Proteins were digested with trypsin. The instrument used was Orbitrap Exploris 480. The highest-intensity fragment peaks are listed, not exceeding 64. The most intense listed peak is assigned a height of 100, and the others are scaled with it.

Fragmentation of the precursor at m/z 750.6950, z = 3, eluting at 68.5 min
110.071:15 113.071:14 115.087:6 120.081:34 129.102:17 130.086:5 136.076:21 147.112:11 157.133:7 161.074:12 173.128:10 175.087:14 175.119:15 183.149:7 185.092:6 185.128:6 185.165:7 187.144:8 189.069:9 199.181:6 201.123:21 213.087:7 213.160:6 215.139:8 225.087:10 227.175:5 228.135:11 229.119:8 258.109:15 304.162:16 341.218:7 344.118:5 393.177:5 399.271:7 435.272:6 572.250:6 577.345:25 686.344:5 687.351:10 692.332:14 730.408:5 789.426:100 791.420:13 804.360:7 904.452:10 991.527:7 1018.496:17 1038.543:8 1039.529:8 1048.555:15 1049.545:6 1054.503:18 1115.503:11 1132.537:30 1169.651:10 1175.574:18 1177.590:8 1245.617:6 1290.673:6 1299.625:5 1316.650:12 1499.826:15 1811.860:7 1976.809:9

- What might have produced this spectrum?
  GMETSDSIIAINNDPDAAIFR
Chance of being right: 0.99

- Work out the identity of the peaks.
  789.426 → y7
120.081 → Imm-F
1132.537 → y10
577.345 → y5
1018.496 → y9
175.119 → y1
258.109 → internal DAA
1316.650 → y12
161.074 → a2
1115.503 → y10-NH3
904.452 → y8
189.069 → b2
435.272 → y3
1245.617 → y11
344.118 → internal NND
1299.625 → y12-NH3

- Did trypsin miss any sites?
  No missed sites.